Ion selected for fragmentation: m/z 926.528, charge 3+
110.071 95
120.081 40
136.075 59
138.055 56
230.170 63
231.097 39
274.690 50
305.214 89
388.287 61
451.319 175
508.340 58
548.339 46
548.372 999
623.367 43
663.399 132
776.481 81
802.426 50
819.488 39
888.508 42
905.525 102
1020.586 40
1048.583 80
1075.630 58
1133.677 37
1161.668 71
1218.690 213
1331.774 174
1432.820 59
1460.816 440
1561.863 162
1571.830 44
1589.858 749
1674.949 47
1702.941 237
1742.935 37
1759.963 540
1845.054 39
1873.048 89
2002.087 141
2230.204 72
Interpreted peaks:
- y1, 451.319
- y2, 548.372
- y2++, 274.690
- y3, 663.399
- y4, 776.481
- y5, 905.525
- y7, 1075.630
- b6, 1048.583
- b7, 1161.668
- b8, 1218.690
- b9, 1331.774
- b10, 1460.816
- b11, 1589.858
- b12, 1702.941
- b13, 1759.963
- b14, 1873.048
- b15, 2002.087
- b17, 2230.204
- b13-NH3, 1742.935
- a6, 1020.586
- a7, 1133.677
- a10, 1432.820
- a11, 1561.863
- a12, 1674.949
- a14, 1845.054
- imm(F), 120.081
- tag ion, 305.214
Candidates, best first:
* [TMTpro]-RPFTQNLGLEELGIELDPK[TMTpro], probability 99%
Elemental formula: C113[13C]14H207N27[15N]4O37
Intensity explained: 88%
Bonds covered: 13 of 18
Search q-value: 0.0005
Protein match: Dihydrolipoyl dehydrogenase, mitochondrial (Dld, Q6P6R2)
Protein's organism: Rattus norvegicus
Observed mass: 2776.562 Da

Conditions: Source organism: Rattus norvegicus. Conditions of this sample: material: hippocampus; time: aged (70 weeks old at start); extract: phosphopeptide enrichment; tmt mix: ethanol gavage and water gavage rats; fraction: 11. Protease used: trypsin. MS used: Q Exactive HF.